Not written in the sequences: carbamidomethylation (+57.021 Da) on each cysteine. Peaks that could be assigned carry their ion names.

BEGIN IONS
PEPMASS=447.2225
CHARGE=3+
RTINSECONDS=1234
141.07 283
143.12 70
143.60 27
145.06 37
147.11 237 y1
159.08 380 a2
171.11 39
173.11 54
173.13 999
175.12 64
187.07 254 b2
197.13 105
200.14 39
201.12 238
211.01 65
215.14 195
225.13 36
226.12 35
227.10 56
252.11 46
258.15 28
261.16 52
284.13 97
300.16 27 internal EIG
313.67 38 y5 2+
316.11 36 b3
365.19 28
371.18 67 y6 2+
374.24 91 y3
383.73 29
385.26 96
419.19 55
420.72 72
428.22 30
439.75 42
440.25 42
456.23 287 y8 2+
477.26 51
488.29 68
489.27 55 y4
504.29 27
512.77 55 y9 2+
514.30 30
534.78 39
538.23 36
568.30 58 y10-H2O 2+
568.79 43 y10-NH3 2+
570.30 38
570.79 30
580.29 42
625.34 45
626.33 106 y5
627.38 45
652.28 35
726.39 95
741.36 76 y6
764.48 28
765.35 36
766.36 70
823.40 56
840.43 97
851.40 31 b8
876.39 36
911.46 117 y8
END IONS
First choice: GEEIGLDHDNIK
Conf.: firm, 99%
PTMs: none
Error: +3.1 ppm
Share of listed intensity explained: 34%
Backbone bonds with an ion: 8 of 11
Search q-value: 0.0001
Observed mass: 1338.646 Da
Another precursor seems to contribute: SIADINTHNLNK [z=3] - b2 201.12, y2 261.16, y4 488.29, y5 625.34, y6 726.39, y7 840.43

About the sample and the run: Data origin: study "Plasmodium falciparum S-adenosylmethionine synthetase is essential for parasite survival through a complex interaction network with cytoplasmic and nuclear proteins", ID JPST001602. Proteins were proteolysed with trypsin. Fragmentation = HCD.